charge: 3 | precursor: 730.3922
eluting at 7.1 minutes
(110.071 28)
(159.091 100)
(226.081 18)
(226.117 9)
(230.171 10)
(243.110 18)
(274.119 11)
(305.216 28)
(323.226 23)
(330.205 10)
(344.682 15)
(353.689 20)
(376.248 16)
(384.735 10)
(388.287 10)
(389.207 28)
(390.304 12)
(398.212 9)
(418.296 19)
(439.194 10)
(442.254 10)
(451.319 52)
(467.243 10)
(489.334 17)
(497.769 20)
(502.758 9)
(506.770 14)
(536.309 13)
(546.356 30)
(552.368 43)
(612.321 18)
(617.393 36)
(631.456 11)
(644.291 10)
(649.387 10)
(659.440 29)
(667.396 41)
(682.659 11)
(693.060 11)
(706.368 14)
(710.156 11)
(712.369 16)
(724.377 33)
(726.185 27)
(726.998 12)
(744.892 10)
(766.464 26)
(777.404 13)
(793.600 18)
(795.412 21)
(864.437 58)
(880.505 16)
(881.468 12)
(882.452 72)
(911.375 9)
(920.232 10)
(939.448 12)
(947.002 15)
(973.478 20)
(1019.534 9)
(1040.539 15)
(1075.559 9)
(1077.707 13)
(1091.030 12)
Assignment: [+304.2071]-SGSSTASWIQNVDTK[+304.2071] [confident, 99%]
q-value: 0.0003
Precursor neutral mass: 2188.155 Da
Order not shown by the fragments: S1-S3, S4-T5, W8-Q10
Explained peaks:
159.09	immonium W
305.22	cleaved tag
451.32	y1
536.31	b3
552.37	y2
649.39	y3-H2O
667.40	y3
706.37	b5-H2O
724.38	b5
766.46	y4
777.40	b6-H2O
795.41	b6
864.44	b7-H2O
880.51	y5
882.45	b7

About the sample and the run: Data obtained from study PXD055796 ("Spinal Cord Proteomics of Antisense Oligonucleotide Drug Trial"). Sample: Homo sapiens. Experimental condition: run type: fraction series; material: spinal cord tissue; extract: high-pH reversed-phase peptide fraction; fraction: 87. The proteins underwent trypsin digestion. Fragmentation was carried out by HCD, with Orbitrap Astral as the instrument.